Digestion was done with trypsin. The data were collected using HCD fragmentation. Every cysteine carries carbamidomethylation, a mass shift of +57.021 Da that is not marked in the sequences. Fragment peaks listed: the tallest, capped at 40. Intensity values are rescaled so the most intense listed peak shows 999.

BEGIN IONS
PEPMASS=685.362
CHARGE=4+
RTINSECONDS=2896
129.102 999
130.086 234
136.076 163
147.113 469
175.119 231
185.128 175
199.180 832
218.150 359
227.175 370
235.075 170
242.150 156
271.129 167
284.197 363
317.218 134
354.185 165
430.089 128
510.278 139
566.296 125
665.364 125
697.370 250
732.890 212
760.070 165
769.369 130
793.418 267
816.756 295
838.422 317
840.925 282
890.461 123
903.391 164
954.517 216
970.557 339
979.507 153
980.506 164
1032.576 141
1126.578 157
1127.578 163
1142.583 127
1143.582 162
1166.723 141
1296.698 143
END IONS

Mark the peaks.
y_1-H2O at 129.102 | y_1-NH3 at 130.086 | Imm-Y at 136.076 | y_1 at 147.113 | a_2 at 199.180 | y_2 at 218.150 | b_2 at 227.175 | int SM(+15.99) at 235.075 | int LVA at 284.197 | y_3 at 317.218 | y_12 2+ at 697.370 | y_13 2+ at 732.890 | y_21 3+ at 760.070 | y_15 2+ at 840.925 | y_16 2+ at 890.461 | y_17 2+ at 954.517 | y_9 at 1032.576

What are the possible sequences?
#1 ILSM(+15.99)AEGIKVTDAPTYTTRDELVAK, probability 99%

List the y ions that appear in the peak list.
y1, y2, y3, y9, y12, y13, y15, y16, y17 and y21.

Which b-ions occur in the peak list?
b2.